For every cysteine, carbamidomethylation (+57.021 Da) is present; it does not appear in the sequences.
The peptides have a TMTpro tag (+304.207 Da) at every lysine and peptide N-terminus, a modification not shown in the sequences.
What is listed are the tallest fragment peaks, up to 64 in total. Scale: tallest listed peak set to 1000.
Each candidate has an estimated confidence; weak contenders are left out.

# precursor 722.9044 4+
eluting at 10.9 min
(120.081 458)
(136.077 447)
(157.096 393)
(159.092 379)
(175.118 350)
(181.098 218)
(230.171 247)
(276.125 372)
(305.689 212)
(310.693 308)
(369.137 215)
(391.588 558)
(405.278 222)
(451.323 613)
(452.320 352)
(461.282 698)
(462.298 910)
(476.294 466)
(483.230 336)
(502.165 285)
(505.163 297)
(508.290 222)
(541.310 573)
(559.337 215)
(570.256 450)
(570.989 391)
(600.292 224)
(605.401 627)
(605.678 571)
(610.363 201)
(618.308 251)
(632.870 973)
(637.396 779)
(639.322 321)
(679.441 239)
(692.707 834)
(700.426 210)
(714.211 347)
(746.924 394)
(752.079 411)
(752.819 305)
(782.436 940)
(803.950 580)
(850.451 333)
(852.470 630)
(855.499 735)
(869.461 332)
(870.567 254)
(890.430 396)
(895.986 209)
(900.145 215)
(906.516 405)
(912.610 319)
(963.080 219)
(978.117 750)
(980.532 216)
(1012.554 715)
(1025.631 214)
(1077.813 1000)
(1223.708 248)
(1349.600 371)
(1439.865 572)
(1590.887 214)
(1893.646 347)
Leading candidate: WKPPM[+15.9949]IDNPSYQGIWK
Certainty: more likely than not
Could also be: WKP[+15.9949]PMIDNPSYQGIWK (less likely); WKPP[+15.9949]MIDNPSYQGIWK (less likely)
Localization is not certain.
Taxon: Homo sapiens
Interpreted peaks (top candidate): imm(Y) = 136.077, imm(W) = 159.092, y2-NH3++ = 310.693, y1 = 451.323, b2++ = 462.298, int. PPM[+15.9949]ID = 570.256, b5++ = 632.870, y2 = 637.396, b7++ = 746.924, b8++ = 803.950, b9++ = 852.470, b10++ = 895.986

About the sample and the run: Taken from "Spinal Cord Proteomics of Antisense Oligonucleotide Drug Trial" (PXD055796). The sample analysed here came from Homo sapiens. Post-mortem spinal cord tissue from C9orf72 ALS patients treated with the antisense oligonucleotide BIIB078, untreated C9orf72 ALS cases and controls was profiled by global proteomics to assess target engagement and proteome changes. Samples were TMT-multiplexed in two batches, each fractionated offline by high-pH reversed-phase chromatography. The sample: run type: fraction series; material: spinal cord tissue; extract: high-pH reversed-phase peptide fraction; fraction: 43. enzyme=trypsin. Spectra were recorded on Orbitrap Astral using HCD fragmentation.